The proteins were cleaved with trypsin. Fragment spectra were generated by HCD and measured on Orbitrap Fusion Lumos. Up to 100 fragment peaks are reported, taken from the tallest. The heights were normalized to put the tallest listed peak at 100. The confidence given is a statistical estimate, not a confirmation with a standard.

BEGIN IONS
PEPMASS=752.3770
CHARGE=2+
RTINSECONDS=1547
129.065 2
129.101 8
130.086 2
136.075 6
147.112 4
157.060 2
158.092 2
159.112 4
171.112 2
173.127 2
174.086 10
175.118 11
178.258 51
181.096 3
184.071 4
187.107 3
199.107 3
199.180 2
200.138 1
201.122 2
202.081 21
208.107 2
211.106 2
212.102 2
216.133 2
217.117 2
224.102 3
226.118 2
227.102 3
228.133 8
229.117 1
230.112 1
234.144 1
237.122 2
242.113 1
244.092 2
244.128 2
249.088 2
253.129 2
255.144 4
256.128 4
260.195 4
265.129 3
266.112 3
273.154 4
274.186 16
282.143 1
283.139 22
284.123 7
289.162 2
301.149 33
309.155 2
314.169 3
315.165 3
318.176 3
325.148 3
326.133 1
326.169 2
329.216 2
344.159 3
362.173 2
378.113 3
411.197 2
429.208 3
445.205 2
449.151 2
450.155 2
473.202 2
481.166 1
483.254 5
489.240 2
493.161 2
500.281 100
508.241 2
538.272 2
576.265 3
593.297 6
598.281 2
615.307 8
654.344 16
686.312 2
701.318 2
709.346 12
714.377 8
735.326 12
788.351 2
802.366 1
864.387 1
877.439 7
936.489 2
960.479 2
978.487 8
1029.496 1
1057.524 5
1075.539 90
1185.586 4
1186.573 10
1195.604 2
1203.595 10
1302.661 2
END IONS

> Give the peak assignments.
175.118 is y1, 274.186 is y2, 500.281 is y4, 615.307 is y5, 714.377 is y6, 877.439 is y7, 978.487 is y8, 1075.539 is y9, 538.272 is y9^2, 1203.595 is y10, 1302.661 is y11, 202.081 is b2, 301.149 is b3, 429.208 is b4, 158.092 is y1-17, 483.254 is y4-17, 598.281 is y5-17, 960.479 is y8-18, 1057.524 is y9-18, 1185.586 is y10-18, 1186.573 is y10-17, 593.297 is y10-18^2, 184.071 is b2-18, 283.139 is b3-18, 284.123 is b3-17, 411.197 is b4-18, 174.086 is a2, 273.154 is a3, 159.112 is int SV-28, 171.112 is int PT-28, 181.096 is int PT-18, 187.107 is int SV, 199.107 is int PT, 200.138 is int VQ-28, 201.122 is int EV-28, 211.106 is int EV-18, 226.118 is int QP, 227.102 is int PE, 228.133 is int VQ, 229.117 is int EV, 315.165 is int SVQ, 326.169 is int PEV, 344.159 is int PTY-18, 362.173 is int PTY, 576.265 is int PTYVD, 136.075 is Y immonium

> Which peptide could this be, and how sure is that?
NSVQPTYVDPEVR (99%)

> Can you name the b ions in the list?
b2, b3 and b4.